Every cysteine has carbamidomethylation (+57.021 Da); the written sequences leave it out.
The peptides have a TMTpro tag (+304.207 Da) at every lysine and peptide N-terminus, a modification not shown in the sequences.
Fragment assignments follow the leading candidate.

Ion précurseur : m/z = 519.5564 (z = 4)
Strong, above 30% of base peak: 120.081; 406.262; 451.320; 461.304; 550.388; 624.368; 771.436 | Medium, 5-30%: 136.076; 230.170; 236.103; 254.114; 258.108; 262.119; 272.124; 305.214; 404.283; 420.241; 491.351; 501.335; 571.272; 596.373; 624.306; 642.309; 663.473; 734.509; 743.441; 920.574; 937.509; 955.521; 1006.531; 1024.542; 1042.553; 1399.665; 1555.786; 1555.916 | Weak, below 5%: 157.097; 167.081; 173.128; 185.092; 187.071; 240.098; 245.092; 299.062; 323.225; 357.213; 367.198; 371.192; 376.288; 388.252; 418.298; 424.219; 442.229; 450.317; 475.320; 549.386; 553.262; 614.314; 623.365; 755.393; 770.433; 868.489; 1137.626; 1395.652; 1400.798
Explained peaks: y1 = 451.320; y2 = 550.388; y3 = 663.473; y4 = 734.509; y6 = 920.574; b1 = 404.283; b2 = 461.304; b3 = 624.368; b4 = 771.436; b5 = 868.489; b6 = 955.521; b7 = 1042.553; b6-18 = 937.509; b7-18 = 1024.542; b8-18 = 1137.626; a1 = 376.288; a3 = 596.373; a4 = 743.441; int(PS-28) = 157.097; int(PS-18) = 167.081; int(PS) = 185.092; int(GE) = 187.071; int(GEA-18) = 240.098; int(PSS-18) = 254.114; int(GEA) = 258.108; int(PSS) = 272.124; int(LGEA) = 371.192; int(PSSLG) = 442.229; int(PSSLGE) = 571.272; imm F = 120.081; imm Y = 136.076; tag ion = 305.214
Candidate sequences:
1. VGYFPSSLGEAIVK [0.99]
Theoretical neutral mass: 2074.1960 Da
Precursor mass error: +0.3 ppm
Intensity explained: 78%
Backbone bonds with an ion: 12 of 13
Species: Rattus norvegicus
Measured neutral mass: 2074.196 Da
Residues whose order the peaks leave open: G9-E10

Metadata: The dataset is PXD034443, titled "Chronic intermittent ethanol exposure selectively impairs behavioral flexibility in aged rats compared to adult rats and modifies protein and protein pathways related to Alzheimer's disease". The analysed material came from Rattus norvegicus. Proteins were digested with trypsin. Run on Q Exactive HF.